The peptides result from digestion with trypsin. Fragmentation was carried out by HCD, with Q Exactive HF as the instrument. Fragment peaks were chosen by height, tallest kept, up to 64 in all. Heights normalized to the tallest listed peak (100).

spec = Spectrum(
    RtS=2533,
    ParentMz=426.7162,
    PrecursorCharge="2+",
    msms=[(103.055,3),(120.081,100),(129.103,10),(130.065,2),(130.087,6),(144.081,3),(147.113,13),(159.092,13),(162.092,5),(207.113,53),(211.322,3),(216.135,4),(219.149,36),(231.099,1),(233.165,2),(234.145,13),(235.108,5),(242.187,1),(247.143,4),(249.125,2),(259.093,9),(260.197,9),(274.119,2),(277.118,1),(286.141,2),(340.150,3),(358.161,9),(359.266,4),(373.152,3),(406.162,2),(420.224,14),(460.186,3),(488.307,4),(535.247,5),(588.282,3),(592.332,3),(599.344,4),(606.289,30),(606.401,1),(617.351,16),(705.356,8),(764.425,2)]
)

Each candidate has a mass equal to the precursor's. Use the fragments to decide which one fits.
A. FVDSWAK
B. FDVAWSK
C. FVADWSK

Option C: FVADWSK.

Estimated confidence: near certain
Annotated peaks:
- 120.081: immonium F
- 129.103: y1-H2O
- 130.087: y1-NH3
- 147.113: y1
- 159.092: immonium W
- 216.135: y2-H2O
- 219.149: a2
- 234.145: y2
- 247.143: b2
- 274.119: internal WS
- 286.141: internal VAD
- 373.152: internal ADW
- 420.224: y3
- 460.186: internal ADWS
- 535.247: y4
- 588.282: y5-H2O
- 606.289: y5
- 705.356: y6